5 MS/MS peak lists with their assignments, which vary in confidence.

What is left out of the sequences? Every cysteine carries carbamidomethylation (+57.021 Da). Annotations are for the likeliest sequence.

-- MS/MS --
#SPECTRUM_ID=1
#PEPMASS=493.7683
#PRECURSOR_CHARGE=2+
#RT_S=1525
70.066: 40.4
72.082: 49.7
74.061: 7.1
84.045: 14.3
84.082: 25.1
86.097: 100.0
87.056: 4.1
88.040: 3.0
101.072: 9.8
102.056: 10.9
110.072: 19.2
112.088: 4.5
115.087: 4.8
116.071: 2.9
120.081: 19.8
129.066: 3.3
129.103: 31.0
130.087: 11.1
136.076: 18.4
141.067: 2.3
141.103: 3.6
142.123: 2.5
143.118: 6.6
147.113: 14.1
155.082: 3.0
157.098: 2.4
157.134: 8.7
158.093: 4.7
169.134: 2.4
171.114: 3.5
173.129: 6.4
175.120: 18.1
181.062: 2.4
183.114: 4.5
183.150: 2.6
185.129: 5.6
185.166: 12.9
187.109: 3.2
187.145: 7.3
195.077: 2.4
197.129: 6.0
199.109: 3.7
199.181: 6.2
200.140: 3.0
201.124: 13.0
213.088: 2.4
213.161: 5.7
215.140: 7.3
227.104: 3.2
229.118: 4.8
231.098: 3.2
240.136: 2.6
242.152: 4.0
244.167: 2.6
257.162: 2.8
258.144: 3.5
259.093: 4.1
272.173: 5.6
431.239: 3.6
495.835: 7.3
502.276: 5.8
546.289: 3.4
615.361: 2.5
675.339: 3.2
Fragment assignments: y1 +R (175.120), y5 (431.239), y6 +A (502.276), y7 +L (615.361), b2 +EE (259.093), y1-NH3 (158.093), a1 (102.056), a2 (231.098), immonium E-H2O (84.045), immonium L/I (86.097), immonium R-NH3 (112.088)
ID: EELLAAAGGR, favoured; or LTPEEIER, outside chance
Another sequence also explains some of the peaks.
Neutral mass: 985.522 Da

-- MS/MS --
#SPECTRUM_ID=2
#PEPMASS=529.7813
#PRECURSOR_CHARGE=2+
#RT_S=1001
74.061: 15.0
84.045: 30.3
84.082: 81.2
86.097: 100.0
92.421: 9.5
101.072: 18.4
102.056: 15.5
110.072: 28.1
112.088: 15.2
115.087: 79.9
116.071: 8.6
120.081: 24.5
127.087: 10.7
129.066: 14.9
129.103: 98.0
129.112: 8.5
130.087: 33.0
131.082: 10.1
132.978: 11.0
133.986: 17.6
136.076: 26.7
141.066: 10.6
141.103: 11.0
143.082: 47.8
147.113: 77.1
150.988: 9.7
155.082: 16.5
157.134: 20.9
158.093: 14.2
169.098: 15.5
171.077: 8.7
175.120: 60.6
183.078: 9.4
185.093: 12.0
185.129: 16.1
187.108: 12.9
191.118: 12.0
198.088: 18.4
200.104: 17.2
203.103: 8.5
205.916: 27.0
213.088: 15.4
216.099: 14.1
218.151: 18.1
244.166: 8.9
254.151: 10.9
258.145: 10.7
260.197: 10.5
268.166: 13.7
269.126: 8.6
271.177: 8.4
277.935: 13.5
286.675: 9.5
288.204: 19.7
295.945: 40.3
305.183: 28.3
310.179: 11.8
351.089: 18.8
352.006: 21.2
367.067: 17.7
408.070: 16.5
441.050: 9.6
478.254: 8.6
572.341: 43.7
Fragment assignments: y1 +K (147.113), y2 +A (218.151), y3 +S (305.183), y6 +PAV (572.341), y6++ (286.675), b2 +AA (143.082), b3 +G (200.104), y1-H2O (129.103), y1-NH3 (130.087), a2 (115.087), internal GGT-H2O (198.088), internal GGT (216.099), internal AVS (258.145), internal PAV (268.166), immonium T (74.061), immonium E-H2O (84.045), immonium K-NH3 (84.082), immonium E (102.056)
ID: AAGGTEPAVSAK, secure
Chemical formula: C44H75N13O17
Calculated monoisotopic mass: 1057.5404 Da
Error: +7.2 ppm
Neutral mass: 1057.548 Da

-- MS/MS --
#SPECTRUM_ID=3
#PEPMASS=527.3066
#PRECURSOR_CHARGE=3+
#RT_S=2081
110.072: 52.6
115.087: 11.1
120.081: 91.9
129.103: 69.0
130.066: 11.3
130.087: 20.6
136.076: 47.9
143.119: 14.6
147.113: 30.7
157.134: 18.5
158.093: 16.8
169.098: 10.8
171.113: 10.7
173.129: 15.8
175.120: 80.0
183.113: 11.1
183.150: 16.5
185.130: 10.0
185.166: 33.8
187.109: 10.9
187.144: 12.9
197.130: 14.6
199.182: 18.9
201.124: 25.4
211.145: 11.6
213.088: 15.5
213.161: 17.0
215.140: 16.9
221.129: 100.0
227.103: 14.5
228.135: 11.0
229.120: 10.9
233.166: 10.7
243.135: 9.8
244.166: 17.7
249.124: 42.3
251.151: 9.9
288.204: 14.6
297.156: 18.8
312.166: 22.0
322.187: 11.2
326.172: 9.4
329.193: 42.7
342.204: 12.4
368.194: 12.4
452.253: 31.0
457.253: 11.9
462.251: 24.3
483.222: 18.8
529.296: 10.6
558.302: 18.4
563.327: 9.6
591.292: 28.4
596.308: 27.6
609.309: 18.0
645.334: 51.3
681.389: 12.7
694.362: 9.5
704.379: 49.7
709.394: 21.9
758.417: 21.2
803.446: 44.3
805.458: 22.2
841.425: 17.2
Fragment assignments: y1 +R (175.120), y3 +PG (329.193), y4 +Q (457.253), y5 +T (558.302), y6 +S (645.334), y7 +L (758.417), b2 +LP (211.145), b6 (596.308), b7 +L (709.394), y1-NH3 (158.093), y3-NH3 (312.166), b8-NH3 (805.458), a2 (183.150), internal PAQ (297.156), internal DLL (342.204), internal PAQA (368.194), internal PAQAD (483.222)
ID: LPAQADLLLSTQPGR, secure
Chemical formula: C69H118N20O22
Calculated monoisotopic mass: 1578.8730 Da
Error: +15.8 ppm
Neutral mass: 1578.898 Da

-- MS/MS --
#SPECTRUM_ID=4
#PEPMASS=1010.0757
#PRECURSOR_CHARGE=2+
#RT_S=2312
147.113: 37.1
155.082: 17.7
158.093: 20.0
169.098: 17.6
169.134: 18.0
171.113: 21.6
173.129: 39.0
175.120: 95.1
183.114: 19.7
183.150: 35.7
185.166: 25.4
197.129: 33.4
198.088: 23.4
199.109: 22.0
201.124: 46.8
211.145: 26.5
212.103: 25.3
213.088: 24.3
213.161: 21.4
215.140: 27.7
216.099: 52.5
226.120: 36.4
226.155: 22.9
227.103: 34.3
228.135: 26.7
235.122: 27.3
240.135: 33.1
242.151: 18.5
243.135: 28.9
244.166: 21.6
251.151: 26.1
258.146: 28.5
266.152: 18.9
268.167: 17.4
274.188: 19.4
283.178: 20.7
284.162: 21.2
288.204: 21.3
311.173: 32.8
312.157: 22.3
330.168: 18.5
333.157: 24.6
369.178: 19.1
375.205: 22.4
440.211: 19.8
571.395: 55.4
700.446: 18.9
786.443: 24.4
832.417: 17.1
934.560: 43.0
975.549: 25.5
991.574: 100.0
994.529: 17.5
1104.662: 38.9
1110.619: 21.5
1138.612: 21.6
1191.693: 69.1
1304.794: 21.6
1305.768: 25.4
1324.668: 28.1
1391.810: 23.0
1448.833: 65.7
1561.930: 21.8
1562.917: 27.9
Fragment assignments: y1 +R (175.120), y2 +L (288.204), y5 +GLL (571.395), y6 +E (700.446), y8 +PH (934.560), y9 +G (991.574), y10 +L (1104.662), y11 +S (1191.693), y12 +L (1304.794), y13 +S (1391.810), y14 +G (1448.833), y15 +L (1561.930), b3 +GAS (216.099), y1-NH3 (158.093), b3-H2O (198.088), b4-H2O (311.173), b5-H2O (440.211), internal LGS-H2O (240.135), internal LGS (258.146), internal LGP (268.167), internal SLE-H2O (312.157), internal SLE (330.168)
ID: GASLELGSLSLGPHEGLLLR, secure
Chemical formula: C89H151N25O28
Calculated monoisotopic mass: 2018.1160 Da
Error: +10.3 ppm
Neutral mass: 2018.137 Da

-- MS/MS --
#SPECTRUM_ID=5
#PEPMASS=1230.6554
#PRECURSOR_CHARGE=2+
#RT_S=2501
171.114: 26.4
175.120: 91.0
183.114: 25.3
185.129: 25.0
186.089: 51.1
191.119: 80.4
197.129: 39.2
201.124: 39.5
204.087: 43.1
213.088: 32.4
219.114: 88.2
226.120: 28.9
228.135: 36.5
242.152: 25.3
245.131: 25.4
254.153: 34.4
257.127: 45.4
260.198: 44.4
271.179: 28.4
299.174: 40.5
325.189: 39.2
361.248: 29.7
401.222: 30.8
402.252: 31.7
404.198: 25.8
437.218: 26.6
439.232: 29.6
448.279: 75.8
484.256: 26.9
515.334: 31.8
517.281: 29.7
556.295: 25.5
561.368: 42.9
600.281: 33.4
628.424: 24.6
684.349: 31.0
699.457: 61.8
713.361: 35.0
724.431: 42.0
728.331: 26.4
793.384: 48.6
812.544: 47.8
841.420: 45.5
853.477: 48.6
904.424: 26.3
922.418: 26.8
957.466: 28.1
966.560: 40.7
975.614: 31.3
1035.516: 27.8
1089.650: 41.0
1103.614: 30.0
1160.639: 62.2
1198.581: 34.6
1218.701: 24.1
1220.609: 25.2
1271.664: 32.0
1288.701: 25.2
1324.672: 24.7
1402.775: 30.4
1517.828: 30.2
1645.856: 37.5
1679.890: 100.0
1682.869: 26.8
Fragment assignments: y2 +LK (260.198), y3 +T (361.248), y4 +S (448.279), y5 +L (561.368), y6 +Y (724.431), y7 +E (853.477), y8 +L (966.560), y9 +H (1103.614), y10 +G (1160.639), y11 +Q (1288.701), y14 +EDL (1645.856), b2 +AF (219.114), b6 (517.281), y11-NH3 (1271.664), b7-H2O (556.295), b8-H2O (684.349), a2 (191.119), internal GGA (186.089), internal LGG (228.135), internal AGQ (257.127), internal GQL (299.174), internal GHLE (437.218)
ID: AFLGGAGQLEDLQGHLEYLSTLK, secure
Chemical formula: C111H174N28O35
Calculated monoisotopic mass: 2459.2696 Da
Error: +10.8 ppm
Neutral mass: 2459.296 Da

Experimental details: The study covers Rattus norvegicus and Cavia porcellus. Whole cochlear tissue from healthy guinea pigs and rats was profiled by label-free proteomics to build a cochlear proteome for each species and to compare protein expression between left and right ears. Proteins were separated by SDS-PAGE and gel slices analysed separately; only a subset of gel-slice runs from one animal per species is present here. The protease used was trypsin. Instrument used: Q Exactive. Fragmentation used: HCD.